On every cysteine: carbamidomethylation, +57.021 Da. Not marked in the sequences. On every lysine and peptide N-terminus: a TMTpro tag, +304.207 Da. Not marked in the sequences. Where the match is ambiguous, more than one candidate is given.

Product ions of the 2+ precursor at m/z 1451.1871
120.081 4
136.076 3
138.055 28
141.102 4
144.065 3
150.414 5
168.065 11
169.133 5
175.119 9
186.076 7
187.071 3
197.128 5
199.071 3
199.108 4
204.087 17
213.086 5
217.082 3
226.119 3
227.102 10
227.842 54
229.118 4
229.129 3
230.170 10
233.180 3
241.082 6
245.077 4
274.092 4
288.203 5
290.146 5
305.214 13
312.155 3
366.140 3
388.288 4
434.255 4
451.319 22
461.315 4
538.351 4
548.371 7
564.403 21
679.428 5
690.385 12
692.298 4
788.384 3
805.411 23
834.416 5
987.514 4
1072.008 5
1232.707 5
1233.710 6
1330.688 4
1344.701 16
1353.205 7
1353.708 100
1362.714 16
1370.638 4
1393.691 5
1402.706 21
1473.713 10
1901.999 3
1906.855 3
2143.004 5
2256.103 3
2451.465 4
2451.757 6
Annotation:
451.319 y1 +K
564.403 y2 +L
679.428 y3 +D
1330.688 y8
461.315 b1 +R
690.385 b3 +ND
805.411 b4 +D
1232.707 y8-H3PO4
788.384 b4-NH3
987.514 b6-H3PO4
1473.713 b10-H3PO4
305.214 intact tag
1233.710 y8-H3PO4 isotope
Candidate sequences:
#1 RNDDIS[Phospho]ELEDLS[Phospho]ELEDLK (fairly confident)
Modified residues: phosphorylation on S6 and phosphorylation on S12 | Formula: C104[13C]14H197N25[15N]4O50P2 | Calculated monoisotopic mass: 2900.3590 Da | Error: +0.2 ppm | Matched intensity: 22% | Backbone bonds with an ion: 7 of 17 | From protein: SWI/SNF-related matrix-associated actin-dependent regulator of chromatin subfamily A containing DEAD/H box 1 (SMARCAD1, Q9H4L7)

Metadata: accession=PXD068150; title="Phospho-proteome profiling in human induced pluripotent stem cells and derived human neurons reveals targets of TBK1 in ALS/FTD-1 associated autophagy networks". The sample comes from Homo sapiens. Sample details: method: TMTpro 18-plex, Orbitrap HCD MS2. Protein digestion was performed with trypsin. Ion dissociation was performed by HCD.